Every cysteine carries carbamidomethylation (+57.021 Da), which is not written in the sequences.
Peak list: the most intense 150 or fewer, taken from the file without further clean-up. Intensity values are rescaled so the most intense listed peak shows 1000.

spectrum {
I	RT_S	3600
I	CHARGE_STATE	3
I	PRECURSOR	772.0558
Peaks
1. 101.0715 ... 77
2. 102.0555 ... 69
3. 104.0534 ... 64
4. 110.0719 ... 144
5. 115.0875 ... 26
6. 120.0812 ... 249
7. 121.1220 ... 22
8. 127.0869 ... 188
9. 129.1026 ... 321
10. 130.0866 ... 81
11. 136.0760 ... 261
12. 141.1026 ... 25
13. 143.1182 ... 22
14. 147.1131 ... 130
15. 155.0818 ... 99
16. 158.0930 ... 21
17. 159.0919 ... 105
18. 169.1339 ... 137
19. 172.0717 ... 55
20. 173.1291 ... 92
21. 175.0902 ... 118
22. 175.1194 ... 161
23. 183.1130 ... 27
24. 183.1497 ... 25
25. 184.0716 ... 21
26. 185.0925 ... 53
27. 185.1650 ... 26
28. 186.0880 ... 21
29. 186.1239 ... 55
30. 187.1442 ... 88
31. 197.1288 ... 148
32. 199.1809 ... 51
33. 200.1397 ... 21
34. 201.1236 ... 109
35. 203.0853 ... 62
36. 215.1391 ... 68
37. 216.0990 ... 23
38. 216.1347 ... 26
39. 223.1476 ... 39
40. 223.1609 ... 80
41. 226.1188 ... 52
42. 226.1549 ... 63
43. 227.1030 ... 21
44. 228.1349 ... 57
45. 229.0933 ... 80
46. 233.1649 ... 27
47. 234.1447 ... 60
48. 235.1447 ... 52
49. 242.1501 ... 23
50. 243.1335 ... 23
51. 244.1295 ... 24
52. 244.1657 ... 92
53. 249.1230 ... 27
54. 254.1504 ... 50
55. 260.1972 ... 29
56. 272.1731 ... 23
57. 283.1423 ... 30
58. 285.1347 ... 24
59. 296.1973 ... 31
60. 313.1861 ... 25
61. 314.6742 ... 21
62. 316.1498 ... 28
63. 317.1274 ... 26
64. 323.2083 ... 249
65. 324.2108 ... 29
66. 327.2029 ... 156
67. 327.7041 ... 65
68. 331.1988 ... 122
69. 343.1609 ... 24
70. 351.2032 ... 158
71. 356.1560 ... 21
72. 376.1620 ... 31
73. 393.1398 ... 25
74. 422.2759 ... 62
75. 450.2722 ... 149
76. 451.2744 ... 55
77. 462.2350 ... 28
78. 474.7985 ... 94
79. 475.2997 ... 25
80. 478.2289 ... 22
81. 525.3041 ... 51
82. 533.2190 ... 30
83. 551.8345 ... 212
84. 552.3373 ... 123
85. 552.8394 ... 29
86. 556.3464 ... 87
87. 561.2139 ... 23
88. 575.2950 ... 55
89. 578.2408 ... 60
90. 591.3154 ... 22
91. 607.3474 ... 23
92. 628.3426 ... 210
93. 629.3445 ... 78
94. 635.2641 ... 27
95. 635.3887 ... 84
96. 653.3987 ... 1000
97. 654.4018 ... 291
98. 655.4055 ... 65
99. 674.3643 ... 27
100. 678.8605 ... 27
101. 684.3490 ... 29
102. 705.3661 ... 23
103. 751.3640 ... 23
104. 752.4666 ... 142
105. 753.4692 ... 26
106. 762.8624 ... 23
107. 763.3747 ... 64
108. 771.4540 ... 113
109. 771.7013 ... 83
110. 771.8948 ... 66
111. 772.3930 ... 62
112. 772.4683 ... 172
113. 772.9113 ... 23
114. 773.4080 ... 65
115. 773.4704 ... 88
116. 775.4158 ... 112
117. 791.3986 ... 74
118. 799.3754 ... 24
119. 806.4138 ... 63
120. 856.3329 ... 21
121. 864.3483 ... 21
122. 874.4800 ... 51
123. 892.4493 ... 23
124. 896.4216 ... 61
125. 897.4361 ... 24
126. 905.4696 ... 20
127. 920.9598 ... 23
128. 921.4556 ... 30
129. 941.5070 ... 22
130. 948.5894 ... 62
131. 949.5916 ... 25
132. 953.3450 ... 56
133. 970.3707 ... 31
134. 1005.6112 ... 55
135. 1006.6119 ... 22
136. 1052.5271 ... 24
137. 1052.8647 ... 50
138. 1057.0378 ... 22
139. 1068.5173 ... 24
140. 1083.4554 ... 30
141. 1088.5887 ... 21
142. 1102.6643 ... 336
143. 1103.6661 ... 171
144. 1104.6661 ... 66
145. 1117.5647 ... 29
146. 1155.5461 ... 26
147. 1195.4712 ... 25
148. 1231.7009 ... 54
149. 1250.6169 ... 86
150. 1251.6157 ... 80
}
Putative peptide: AMNNFYDNIEPGPVVPPKPSK
Assignment confidence: 0.99
Also possible: -
Formula: C105H160N26O31S; Bonds covered: 15 of 20; Source protein: TGF-beta-activated kinase 1 and MAP3K7-binding protein 3 (TAB3, Q8N5C8); Protein positions: 608-628; Measured neutral mass: 2313.146 Da; Residues the ladder does not order: A1-M2, N4-F5, Y6-D7, P13-V14, P17-K18
Annotated peaks:
147.1131,y1
234.1447,y2
331.1988,y3
556.3464,y5
653.3987,y6
327.2029,y6^2
752.4666,y7
948.5894,y9
474.7985,y9^2
1005.6112,y10
1102.6643,y11
551.8345,y11^2
1231.7009,y12
203.0853,b2
317.1274,b3
578.2408,b5
856.3329,b7
970.3707,b8
1083.4554,b9
129.1026,y1-18
130.0866,y1-17
216.1347,y2-18
313.1861,y3-18
635.3887,y6-18
607.3474,y12-18^2
561.2139,b5-17
953.3450,b8-17
1195.4712,b10-17
175.0902,a2
127.0869,int(PG-28)
155.0818,int(PG)
169.1339,int(PV-28)
185.0925,int(PS)
197.1288,int(PV)
200.1397,int(NI-28)
215.1391,int(IE-28)
226.1549,int(PK)
227.1030,int(EP)
228.1349,int(NI)
229.0933,int(NN)
243.1335,int(IE)
254.1504,int(GPV)
296.1973,int(PVV)
323.2083,int(PPK)
343.1609,int(DNI)
351.2032,int(PGPV)
376.1620,int(NNF)
393.1398,int(YDN)
422.2759,int(VPPK)
450.2722,int(PGPVV)
102.0555,immonium E
104.0534,immonium M
120.0812,immonium F
136.0760,immonium Y
324.2108,int(PPK) isotope
327.7041,y6^2 isotope
451.2744,int(PGPVV) isotope
475.2997,y9^2 isotope
552.3373,y11^2 isotope
552.8394,y11^2 2nd isotope
654.4018,y6 isotope
655.4055,y6 2nd isotope
753.4692,y7 isotope
949.5916,y9 isotope
1006.6119,y10 isotope
1103.6661,y11 isotope
1104.6661,y11 2nd isotope

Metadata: Origin (species): Homo sapiens. Experimental condition: material: kidney tissue; method: LC-MS/MS, Q Exactive HF. The digest was prepared with trypsin. Fragmentation was done with HCD.